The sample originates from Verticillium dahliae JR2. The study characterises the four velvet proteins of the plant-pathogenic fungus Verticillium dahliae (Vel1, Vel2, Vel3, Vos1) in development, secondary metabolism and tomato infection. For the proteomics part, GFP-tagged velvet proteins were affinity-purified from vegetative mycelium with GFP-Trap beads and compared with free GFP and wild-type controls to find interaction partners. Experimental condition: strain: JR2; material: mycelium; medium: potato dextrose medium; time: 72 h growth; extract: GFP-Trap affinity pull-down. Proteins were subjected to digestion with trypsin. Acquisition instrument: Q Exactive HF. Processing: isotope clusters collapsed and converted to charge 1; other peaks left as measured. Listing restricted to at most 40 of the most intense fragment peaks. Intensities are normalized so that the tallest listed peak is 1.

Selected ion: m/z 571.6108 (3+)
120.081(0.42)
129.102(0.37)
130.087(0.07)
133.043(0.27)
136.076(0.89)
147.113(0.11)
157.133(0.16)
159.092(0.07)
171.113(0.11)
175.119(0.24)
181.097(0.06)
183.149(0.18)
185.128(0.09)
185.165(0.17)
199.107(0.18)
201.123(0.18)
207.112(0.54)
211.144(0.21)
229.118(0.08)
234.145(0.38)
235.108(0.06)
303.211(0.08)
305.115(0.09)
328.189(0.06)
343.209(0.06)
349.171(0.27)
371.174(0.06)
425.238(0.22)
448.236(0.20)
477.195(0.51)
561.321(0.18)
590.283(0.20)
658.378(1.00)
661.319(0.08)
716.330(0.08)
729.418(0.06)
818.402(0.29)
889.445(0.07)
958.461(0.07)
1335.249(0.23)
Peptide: AYPTYDLAC(+57.02)PLVDSK
Assignment confidence: 0.99
Formula: C77H117N17O25S
Calculated monoisotopic mass: 1711.8127 Da
Error: -1.3 ppm
Measured neutral mass: 1711.811 Da
Order not shown by the fragments: A1-Y2, P3-L7
Interpreted peaks:
ion	m/z
y1-H2O	129.10
y1-NH3	130.09
immonium C(cam)	133.04
immonium Y	136.08
y1	147.11
internal LA-CO	157.13
internal PT-CO	171.11
internal PT-H2O	181.10
internal PL-CO	183.15
internal LA	185.13
internal PT	199.11
internal DL-CO	201.12
a2	207.11
internal PL	211.14
internal DL	229.12
y2	234.15
b2	235.11
internal LVD	328.19
y3	349.17
internal C(+57.02)PL	371.17
internal PLVD	425.24
y4	448.24
internal PTYD	477.20
y5	561.32
internal PTYDL	590.28
y6	658.38
internal PTYDLA	661.32
y7	818.40
y8	889.45